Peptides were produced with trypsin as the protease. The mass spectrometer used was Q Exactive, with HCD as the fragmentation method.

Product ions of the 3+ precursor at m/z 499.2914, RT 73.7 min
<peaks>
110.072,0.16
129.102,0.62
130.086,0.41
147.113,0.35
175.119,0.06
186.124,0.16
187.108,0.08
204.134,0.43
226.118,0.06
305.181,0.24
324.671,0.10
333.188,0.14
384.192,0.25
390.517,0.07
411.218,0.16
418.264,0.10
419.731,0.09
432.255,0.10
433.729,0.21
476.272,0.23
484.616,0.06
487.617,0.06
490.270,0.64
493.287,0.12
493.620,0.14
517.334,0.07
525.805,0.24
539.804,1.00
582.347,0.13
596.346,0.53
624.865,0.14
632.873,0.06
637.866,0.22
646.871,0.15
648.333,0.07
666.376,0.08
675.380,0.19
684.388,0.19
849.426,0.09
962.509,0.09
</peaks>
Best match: IRRDD(-18.01)EVIVLTGK
Certainty: 35%
Lower-ranked matches: IRRD(-18.01)DEVIVLTGK - 35%; IRRDDE(-18.01)VIVLTGK - 10%
Observed mass: 1494.852 Da
Peak labels (best match): b9++ 539.804, b8++ 490.270, y1-H2O 129.102, b10++ 596.346, y2 204.134, y1-NH3 130.086, y1 147.113, b6++ 384.192, y3 305.181, b11-H2O++ 637.866, b7++ 433.729, b12++ 675.380, y2-H2O 186.124, b11++ 646.871, precursor-NH3+++ 493.620, precursor-H2O+++ 493.287, y4 418.264, b7-NH3 849.426, b8-NH3 962.509, y2-NH3 187.108, b12-H2O++ 666.376, y5 517.334